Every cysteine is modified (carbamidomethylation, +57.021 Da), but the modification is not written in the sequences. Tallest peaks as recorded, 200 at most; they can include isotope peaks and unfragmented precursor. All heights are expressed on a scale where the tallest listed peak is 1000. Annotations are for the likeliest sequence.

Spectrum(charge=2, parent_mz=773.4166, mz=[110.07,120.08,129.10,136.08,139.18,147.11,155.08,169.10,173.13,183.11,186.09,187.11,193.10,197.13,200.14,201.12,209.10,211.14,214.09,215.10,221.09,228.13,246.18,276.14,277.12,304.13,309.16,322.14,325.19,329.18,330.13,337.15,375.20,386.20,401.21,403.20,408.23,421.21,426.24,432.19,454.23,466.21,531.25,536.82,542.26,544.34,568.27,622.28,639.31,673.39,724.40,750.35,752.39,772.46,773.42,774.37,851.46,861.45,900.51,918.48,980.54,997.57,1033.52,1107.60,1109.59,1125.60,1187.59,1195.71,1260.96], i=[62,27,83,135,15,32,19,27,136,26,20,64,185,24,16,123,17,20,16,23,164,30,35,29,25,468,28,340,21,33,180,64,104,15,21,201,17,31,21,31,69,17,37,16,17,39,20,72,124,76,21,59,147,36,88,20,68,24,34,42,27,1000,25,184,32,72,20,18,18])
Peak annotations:
147.11  y(1) +K
246.18  y(2) +V
544.34  y(5) +NAI
673.39  y(6) +E
900.51  y(9) +GAV
997.57  y(10) +P
1125.60  y(11) +Q
221.09  b(2) +GY
322.14  b(3) +T
421.21  b(4) +V
129.10  y(1)-18
980.54  y(10)-17
1107.60  y(11)-18
304.13  b(3)-18
403.20  b(4)-18
531.25  b(5)-18
193.10  a(2)
773.42  p^2+
155.08  int. PG
173.13  int. TV-28
183.11  int. TV-18
186.09  int. NA
200.14  int. VQ-28
201.12  int. TV
228.13  int. VQ
325.19  int. VQP
329.18  int. TVQ
454.23  int. PGAVE
568.27  int. PGAVEN
136.08  Y immonium
Call: GYTVQPGAVENAIVK
Match probability: 99%
Mods: none
Share of listed intensity explained: 70%
Bond coverage: 9 of 14
Measured neutral mass: 1544.819 Da

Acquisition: Sample: Verticillium dahliae JR2. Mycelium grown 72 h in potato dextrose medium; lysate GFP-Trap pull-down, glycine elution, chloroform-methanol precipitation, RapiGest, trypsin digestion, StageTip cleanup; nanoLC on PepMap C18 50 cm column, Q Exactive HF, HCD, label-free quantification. Sample conditions: strain: JR2; material: mycelium; medium: potato dextrose medium; time: 72 h growth; extract: GFP-Trap affinity pull-down. Protein cleavage by trypsin. The data come from Q Exactive HF. Charge deconvolution was applied to those fragments whose charge was readable.